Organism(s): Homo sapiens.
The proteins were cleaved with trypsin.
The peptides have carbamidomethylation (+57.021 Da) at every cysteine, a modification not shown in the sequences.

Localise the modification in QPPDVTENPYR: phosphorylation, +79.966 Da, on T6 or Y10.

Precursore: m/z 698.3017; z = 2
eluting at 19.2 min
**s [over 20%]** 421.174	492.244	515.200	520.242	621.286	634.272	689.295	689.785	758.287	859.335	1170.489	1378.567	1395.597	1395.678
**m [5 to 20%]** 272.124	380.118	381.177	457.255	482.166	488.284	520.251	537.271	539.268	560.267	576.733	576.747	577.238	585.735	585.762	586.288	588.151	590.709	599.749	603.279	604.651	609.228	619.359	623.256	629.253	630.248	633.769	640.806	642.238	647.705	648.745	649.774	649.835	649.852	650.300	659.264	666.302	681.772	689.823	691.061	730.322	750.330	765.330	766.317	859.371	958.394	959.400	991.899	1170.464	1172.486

Fits Y10, not T6: y3 at 515.200, y4 at 629.253 and y5 at 758.287. The peptide is QPPDVTENPY[Phospho]R; the site is Y10.

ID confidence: firm
Annotation: 421.174 (b4-NH3), 515.200 (y3), 520.242 (b5-NH3), 537.271 (b5), 576.733 (y9-H2O^2+), 577.238 (y9-NH3^2+), 585.735 (y9^2+), 621.286 (b6-NH3), 629.253 (y4), 634.272 (y10^2+), 689.295 (parent-H2O^2+), 689.785 (parent-NH3^2+), 750.330 (b7-NH3), 758.287 (y5), 859.335 (y6), 958.394 (y7), 959.400 (y7 13C), 1170.489 (y9), 1395.597 (parent)